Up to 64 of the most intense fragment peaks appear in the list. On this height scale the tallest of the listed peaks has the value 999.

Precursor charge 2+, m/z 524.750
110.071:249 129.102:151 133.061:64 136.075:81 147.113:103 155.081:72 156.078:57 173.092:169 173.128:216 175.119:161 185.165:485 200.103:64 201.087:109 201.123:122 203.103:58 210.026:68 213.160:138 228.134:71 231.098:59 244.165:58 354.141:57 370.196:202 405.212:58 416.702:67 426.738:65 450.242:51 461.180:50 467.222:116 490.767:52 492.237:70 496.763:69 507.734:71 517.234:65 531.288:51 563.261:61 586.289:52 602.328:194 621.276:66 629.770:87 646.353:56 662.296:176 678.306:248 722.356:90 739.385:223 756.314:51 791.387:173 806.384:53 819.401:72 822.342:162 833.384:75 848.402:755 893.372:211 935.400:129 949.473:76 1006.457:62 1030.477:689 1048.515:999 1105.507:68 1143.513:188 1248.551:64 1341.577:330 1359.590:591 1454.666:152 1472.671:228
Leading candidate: QELGEESTR (0.90)
Mods: none
Formula: C41H69N13O19
Calculated mass: 1047.4833 Da
From protein: Protein PRRC2B (PRRC2B, Q5JSZ5)
Position in protein: 964-972
Protein's organism: Homo sapiens
Order taken from the database: Q1-E2, E6-T8
Fragment assignments: 175.119 is y1; 492.237 is y4; 621.276 is y5; 678.306 is y6; 756.314 is b7-17; 791.387 is y7

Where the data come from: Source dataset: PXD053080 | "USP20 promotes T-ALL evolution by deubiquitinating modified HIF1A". Sample organism: Homo sapiens. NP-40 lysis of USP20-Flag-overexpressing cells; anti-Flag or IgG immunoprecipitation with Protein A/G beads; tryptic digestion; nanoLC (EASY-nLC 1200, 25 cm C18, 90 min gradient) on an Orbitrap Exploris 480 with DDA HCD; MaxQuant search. Digestion enzyme: trypsin. Instrument | Orbitrap Exploris 480. Fragments with a clear isotope pattern were recalculated as singly charged ions.